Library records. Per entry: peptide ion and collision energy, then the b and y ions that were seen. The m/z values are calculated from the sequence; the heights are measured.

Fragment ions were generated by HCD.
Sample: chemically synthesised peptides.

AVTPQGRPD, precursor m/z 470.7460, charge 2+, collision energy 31
-----
171.113,44 b2
231.098,4 y2
272.160,14 b3
286.643,2 y5²⁺
335.169,100 y6²⁺
385.693,22 y7²⁺
444.220,19 y4
572.279,23 y5
669.331,99 y6
710.394,1 b7
770.379,30 y7
-----

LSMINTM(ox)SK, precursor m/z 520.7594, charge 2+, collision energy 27
-----
147.113,5 y1
201.123,57 b2
234.145,5 y2
332.164,17 b3
355.181,5 y6²⁺
381.180,8 y3
420.701,31 y7²⁺
445.248,5 b4
464.217,8 y8²⁺
482.228,18 y4
596.271,93 y5
709.355,95 y6
840.395,100 y7
927.427,86 y8
-----

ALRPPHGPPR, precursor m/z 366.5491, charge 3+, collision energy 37
-----
171.118,17 b3²⁺
175.119,34 y1
185.128,5 b2
219.645,7 b4²⁺
268.171,2 b5²⁺
272.172,25 y2
282.156,39 y5²⁺
330.682,5 y6²⁺
336.701,4 b6²⁺
341.230,89 b3
365.211,3 b7²⁺
369.224,22 y3
379.209,7 y7²⁺
426.246,100 y4
438.282,42 b4
457.259,9 y8²⁺
513.801,7 y9²⁺
535.335,2 b5
563.305,20 y5
660.358,10 y6
729.415,2 b7
757.410,14 y7
-----

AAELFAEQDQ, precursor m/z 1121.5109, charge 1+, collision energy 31
-----
143.081,20 b2
147.076,22 y1
262.103,20 y2
272.124,100 b3
385.208,61 b4
390.162,17 y3
519.205,11 y4
532.277,42 b5
603.314,14 b6
732.356,17 b7
-----

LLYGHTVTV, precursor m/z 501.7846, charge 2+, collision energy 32
-----
110.071,21 imm. H
118.086,47 y1
219.134,90 y2
227.175,72 b2
343.187,3 b6²⁺
443.245,5 b8²⁺
556.309,31 y5
584.319,13 b5
613.330,25 y6
685.367,25 b6
776.394,100 y7
784.435,23 b7
885.483,12 b8
889.478,28 y8
-----

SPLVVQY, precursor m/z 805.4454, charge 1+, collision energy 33
-----
182.081,1 y1
185.092,13 b2
298.176,100 b3
310.140,9 y2
397.245,74 b4
409.208,3 y3
496.313,23 b5
508.277,2 y4
624.372,5 b6
-----

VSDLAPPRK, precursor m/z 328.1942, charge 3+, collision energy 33
-----
147.113,5 y1
187.108,4 b2
249.163,19 y4²⁺
284.682,2 y5²⁺
302.135,9 b3
303.214,7 y2
400.267,29 y3
497.319,100 y4
568.357,43 y5
681.441,10 y6
796.468,1 y7
-----

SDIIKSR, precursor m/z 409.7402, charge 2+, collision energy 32
-----
175.119,27 y1
203.066,18 b2
252.169,5 y4²⁺
262.151,19 y2
308.711,11 y5²⁺
316.150,12 b3
366.224,10 y6²⁺
390.246,72 y3
503.330,100 y4
616.414,32 y5
731.441,7 y6
-----

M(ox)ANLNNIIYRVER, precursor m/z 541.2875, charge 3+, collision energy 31
-----
175.119,12 y1
219.080,22 b2
280.169,2 y4²⁺
333.123,8 b3
361.701,5 y5²⁺
403.230,2 y3
418.243,13 y6²⁺
446.207,2 b4
474.785,7 y7²⁺
531.806,18 y8²⁺
588.828,50 y9²⁺
645.370,53 y10²⁺
702.391,100 y11²⁺
722.394,1 y5
737.910,37 y12²⁺
835.478,1 y6
-----

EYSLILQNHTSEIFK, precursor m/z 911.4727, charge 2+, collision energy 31
-----
147.113,32 y1
293.113,24 b2
294.181,39 y2
380.145,41 b3
407.265,7 y3
493.229,34 b4
606.313,10 b5
608.820,13 y10²⁺
623.340,9 y5
665.362,11 y11²⁺
724.388,27 y6
765.420,12 y13²⁺
847.456,8 b7
861.446,32 y7
975.489,42 y8
1103.548,42 y9
1199.605,11 b10
1216.632,100 y10
1329.716,31 y11
1415.680,9 b12
-----

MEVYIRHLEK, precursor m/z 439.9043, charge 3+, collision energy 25
-----
147.113,8 y1
261.090,20 b2
276.155,4 y2
360.159,2 b3
389.239,2 y3
398.245,3 y6²⁺
479.777,21 y7²⁺
521.779,1 b8²⁺
526.298,2 y4
529.311,89 y8²⁺
586.300,3 b9²⁺
593.833,100 y9²⁺
682.399,2 y5
795.484,3 y6
958.547,3 y7
-----

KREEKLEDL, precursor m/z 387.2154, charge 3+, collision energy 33
-----
132.102,100 y1
247.129,25 y2
272.148,3 b4²⁺
285.203,3 b2
336.195,22 b5²⁺
392.737,34 b6²⁺
414.246,5 b3
457.259,40 b7²⁺
489.255,1 y4
514.772,65 b8²⁺
516.272,6 y8²⁺
543.289,48 b4
617.350,1 y5
671.383,23 b5
784.468,5 b6
913.510,1 b7
-----

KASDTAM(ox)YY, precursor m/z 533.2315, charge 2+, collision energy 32
-----
182.081,83 y1
200.139,4 b2
287.171,3 b3
287.645,7 b6²⁺
345.145,64 y2
361.163,23 b7²⁺
402.198,11 b4
492.180,5 y3
503.246,12 b5
574.283,100 b6
721.319,91 b7
884.382,26 b8
-----

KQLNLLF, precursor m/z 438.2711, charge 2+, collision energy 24
-----
166.086,100 y1
279.170,12 y2
299.190,1 b5²⁺
370.245,4 b3
484.288,14 b4
597.372,70 b5
710.456,25 b6
-----